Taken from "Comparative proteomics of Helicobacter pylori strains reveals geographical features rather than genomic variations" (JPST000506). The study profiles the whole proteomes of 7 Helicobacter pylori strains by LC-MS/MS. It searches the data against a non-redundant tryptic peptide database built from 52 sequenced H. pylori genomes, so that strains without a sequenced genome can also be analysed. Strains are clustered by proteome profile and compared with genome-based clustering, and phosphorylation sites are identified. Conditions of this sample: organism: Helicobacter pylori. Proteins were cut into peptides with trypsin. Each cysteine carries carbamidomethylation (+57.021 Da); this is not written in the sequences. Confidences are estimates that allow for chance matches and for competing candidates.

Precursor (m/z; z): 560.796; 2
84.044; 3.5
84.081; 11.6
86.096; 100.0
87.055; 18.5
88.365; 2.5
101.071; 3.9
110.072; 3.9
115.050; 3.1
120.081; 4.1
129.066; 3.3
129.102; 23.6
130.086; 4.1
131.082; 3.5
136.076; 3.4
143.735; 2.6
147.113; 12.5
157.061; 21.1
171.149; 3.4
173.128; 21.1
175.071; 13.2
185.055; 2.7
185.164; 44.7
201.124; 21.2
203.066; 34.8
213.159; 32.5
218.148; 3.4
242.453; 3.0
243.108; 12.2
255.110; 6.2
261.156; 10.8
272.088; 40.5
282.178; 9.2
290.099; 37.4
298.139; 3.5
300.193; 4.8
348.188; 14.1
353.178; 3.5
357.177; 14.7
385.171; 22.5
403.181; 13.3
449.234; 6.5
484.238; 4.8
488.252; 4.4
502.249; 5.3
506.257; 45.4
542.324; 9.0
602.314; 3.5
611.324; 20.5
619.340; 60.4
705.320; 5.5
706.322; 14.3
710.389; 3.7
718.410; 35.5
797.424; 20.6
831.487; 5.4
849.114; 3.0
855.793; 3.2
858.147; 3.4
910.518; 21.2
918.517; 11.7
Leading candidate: SDSLVIGTSNK
Conf.: 0.99
Other possibilities: none
Elemental formula: C46H81N13O19; Explained intensity: 76%; Bond coverage: 9 of 10; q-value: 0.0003; Organism: Helicobacter pylori; Measured neutral mass: 1119.577 Da; Residues whose order the peaks leave open: S1-D2
What each peak is:
84.044; 3.5 = unknown
84.081; 11.6 = immonium K-NH3
86.096; 100.0 = immonium L/I
87.055; 18.5 = immonium N
88.365; 2.5 = unknown
101.071; 3.9 = unknown
110.072; 3.9 = unknown
115.050; 3.1 = unknown
120.081; 4.1 = unknown
129.066; 3.3 = unknown
129.102; 23.6 = y1-H2O
130.086; 4.1 = y1-NH3
131.082; 3.5 = unknown
136.076; 3.4 = unknown
143.735; 2.6 = unknown
147.113; 12.5 = y1
157.061; 21.1 = unknown
171.149; 3.4 = unknown
173.128; 21.1 = internal-SL-CO
175.071; 13.2 = a2
185.055; 2.7 = b2-H2O
185.164; 44.7 = internal-LV-CO
201.124; 21.2 = internal-SL
203.066; 34.8 = b2
213.159; 32.5 = internal-LV
218.148; 3.4 = unknown
242.453; 3.0 = unknown
243.108; 12.2 = unknown
255.110; 6.2 = unknown
261.156; 10.8 = y2
272.088; 40.5 = b3-H2O
282.178; 9.2 = internal-SLV-H2O
290.099; 37.4 = b3
298.139; 3.5 = unknown
300.193; 4.8 = internal-SLV
348.188; 14.1 = y3
353.178; 3.5 = unknown
357.177; 14.7 = unknown
385.171; 22.5 = b4-H2O
403.181; 13.3 = b4
449.234; 6.5 = y4
484.238; 4.8 = b5-H2O
488.252; 4.4 = y5-H2O
502.249; 5.3 = b5
506.257; 45.4 = y5
542.324; 9.0 = unknown
602.314; 3.5 = y6-NH3
611.324; 20.5 = unknown
619.340; 60.4 = y6
705.320; 5.5 = unknown
706.322; 14.3 = unknown
710.389; 3.7 = unknown
718.410; 35.5 = y7
797.424; 20.6 = unknown
831.487; 5.4 = y8
849.114; 3.0 = unknown
855.793; 3.2 = unknown
858.147; 3.4 = unknown
910.518; 21.2 = unknown
918.517; 11.7 = y9